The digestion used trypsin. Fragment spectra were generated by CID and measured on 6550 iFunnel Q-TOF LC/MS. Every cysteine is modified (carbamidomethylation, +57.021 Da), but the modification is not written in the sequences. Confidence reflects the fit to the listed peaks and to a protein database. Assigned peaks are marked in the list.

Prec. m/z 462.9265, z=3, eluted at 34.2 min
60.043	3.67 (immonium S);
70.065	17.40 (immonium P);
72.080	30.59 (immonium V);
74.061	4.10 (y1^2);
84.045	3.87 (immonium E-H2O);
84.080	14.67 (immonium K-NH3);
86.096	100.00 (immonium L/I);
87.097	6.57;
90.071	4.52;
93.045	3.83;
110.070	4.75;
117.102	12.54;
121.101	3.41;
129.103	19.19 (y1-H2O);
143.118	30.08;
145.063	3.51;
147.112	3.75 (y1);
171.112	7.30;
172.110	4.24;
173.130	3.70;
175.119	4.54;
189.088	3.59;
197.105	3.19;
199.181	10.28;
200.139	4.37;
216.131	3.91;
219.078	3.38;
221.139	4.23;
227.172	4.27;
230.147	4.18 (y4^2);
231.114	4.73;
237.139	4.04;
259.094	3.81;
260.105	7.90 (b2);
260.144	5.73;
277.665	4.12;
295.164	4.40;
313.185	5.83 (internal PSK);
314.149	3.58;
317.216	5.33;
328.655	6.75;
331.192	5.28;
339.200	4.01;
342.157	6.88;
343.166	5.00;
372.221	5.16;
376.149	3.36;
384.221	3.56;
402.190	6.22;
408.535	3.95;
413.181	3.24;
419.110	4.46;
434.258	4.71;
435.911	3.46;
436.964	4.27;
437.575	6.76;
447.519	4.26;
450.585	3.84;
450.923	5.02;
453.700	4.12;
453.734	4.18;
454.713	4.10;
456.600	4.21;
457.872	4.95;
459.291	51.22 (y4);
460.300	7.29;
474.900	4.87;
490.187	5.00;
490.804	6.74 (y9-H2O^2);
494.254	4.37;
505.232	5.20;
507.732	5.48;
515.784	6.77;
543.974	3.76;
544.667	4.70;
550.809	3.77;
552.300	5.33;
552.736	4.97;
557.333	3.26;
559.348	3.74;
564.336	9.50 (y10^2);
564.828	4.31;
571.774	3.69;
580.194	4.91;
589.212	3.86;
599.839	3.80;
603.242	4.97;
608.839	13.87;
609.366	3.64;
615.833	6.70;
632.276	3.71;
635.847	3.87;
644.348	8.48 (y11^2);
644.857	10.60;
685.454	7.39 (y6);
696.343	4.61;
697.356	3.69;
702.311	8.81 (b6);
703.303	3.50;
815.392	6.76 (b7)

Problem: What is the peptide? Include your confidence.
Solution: {"VCEEIAIIPSKK": "98%"}

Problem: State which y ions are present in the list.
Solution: y1, y4, y6, y10 and y11.

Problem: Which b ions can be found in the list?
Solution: b2, b6 and b7.

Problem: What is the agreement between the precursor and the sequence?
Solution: Theory gives m/z 462.9269; the error is then -0.8 ppm.